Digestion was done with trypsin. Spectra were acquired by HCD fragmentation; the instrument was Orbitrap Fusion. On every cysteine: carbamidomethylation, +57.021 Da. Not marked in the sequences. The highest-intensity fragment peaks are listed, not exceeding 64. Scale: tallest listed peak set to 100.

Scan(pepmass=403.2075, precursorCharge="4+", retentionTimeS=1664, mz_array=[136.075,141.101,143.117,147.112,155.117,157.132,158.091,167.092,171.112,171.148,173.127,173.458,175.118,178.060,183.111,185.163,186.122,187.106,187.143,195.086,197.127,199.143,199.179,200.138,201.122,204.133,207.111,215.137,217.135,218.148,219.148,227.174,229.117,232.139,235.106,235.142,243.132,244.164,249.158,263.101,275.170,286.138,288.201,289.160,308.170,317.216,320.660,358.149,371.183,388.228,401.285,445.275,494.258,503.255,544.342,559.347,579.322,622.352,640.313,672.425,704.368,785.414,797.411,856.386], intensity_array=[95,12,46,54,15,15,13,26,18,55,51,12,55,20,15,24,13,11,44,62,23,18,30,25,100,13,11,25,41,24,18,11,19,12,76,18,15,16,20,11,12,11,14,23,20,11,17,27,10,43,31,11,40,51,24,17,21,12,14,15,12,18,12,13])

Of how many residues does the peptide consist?
Number of residues: 15.

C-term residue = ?
Arginine, i.e. R.

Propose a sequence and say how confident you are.
IGHYLGLDTHDVGGR
ID confidence: almost certain
Close rivals: none in contention

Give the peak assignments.
175.118 is y1, 232.139 is y2, 289.160 is y3, 388.228 is y4, 503.255 is y5, 640.313 is y6, 320.660 is y6²⁺, 371.183 is y7²⁺, 856.386 is y8, 171.112 is b2, 308.170 is b3, 158.091 is y1-NH3, 143.117 is a2, 286.138 is internal GLD, 358.149 is internal GHY, 136.075 is imm. Y

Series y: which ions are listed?
y1, y2, y3, y4, y5, y6, y7 and y8.

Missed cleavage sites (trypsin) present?
Count: 0.

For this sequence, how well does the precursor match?
The m/z calculates to 403.2075, so the error is 0.0 ppm.